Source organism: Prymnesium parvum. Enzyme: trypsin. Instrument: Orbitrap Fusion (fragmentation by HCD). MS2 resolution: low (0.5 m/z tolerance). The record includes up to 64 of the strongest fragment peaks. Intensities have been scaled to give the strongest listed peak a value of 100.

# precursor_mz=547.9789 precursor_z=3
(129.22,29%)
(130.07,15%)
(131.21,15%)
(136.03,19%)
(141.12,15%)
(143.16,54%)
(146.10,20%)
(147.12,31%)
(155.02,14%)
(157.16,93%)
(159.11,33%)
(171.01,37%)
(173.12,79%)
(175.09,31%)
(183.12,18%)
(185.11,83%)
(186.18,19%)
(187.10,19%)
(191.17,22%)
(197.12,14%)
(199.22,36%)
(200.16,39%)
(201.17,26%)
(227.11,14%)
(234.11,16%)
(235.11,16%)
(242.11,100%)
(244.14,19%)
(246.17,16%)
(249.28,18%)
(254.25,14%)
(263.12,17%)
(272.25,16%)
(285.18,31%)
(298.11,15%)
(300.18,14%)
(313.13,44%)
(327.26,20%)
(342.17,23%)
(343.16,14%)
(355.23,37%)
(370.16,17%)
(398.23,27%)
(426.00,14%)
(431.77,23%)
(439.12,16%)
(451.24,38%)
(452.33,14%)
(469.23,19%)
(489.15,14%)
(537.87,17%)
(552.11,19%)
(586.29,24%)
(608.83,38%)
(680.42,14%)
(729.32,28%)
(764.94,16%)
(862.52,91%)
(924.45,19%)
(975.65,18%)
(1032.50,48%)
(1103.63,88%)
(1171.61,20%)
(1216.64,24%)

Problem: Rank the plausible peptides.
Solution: LAGAIIAGLPAKDFER 99%

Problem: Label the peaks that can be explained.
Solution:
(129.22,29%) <unknown>
(130.07,15%) <unknown>
(131.21,15%) <unknown>
(136.03,19%) <unknown>
(141.12,15%) <unknown>
(143.16,54%) <unknown>
(146.10,20%) <unknown>
(147.12,31%) <unknown>
(155.02,14%) <unknown>
(157.16,93%) <a2 or y1-18>
(159.11,33%) <unknown>
(171.01,37%) <unknown>
(173.12,79%) <unknown>
(175.09,31%) <y1>
(183.12,18%) <unknown>
(185.11,83%) <b2>
(186.18,19%) <unknown>
(187.10,19%) <unknown>
(191.17,22%) <unknown>
(197.12,14%) <unknown>
(199.22,36%) <unknown>
(200.16,39%) <unknown>
(201.17,26%) <unknown>
(227.11,14%) <unknown>
(234.11,16%) <unknown>
(235.11,16%) <unknown>
(242.11,100%) <b3>
(244.14,19%) <unknown>
(246.17,16%) <unknown>
(249.28,18%) <unknown>
(254.25,14%) <unknown>
(263.12,17%) <unknown>
(272.25,16%) <unknown>
(285.18,31%) <a4>
(298.11,15%) <unknown>
(300.18,14%) <unknown>
(313.13,44%) <b4>
(327.26,20%) <unknown>
(342.17,23%) <unknown>
(343.16,14%) <unknown>
(355.23,37%) <unknown>
(370.16,17%) <unknown>
(398.23,27%) <a5>
(426.00,14%) <unknown>
(431.77,23%) <y7^2+>
(439.12,16%) <b10^2+>
(451.24,38%) <y3>
(452.33,14%) <y3 isotope>
(469.23,19%) <unknown>
(489.15,14%) <unknown>
(537.87,17%) <unknown>
(552.11,19%) <unknown>
(586.29,24%) <unknown>
(608.83,38%) <y11^2+>
(680.42,14%) <unknown>
(729.32,28%) <y14^2+>
(764.94,16%) <y15^2+>
(862.52,91%) <y7>
(924.45,19%) <unknown>
(975.65,18%) <y8>
(1032.50,48%) <y9>
(1103.63,88%) <y10>
(1171.61,20%) <unknown>
(1216.64,24%) <y11>

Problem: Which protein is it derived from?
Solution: Probable acetate kinase (AB1Y20_007935, A0AB34IU47), residues 645 to 660.

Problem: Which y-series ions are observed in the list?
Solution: y1, y3, y7, y8, y9, y10, y11, y14 and y15.

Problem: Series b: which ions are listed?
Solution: b2, b3, b4 and b10.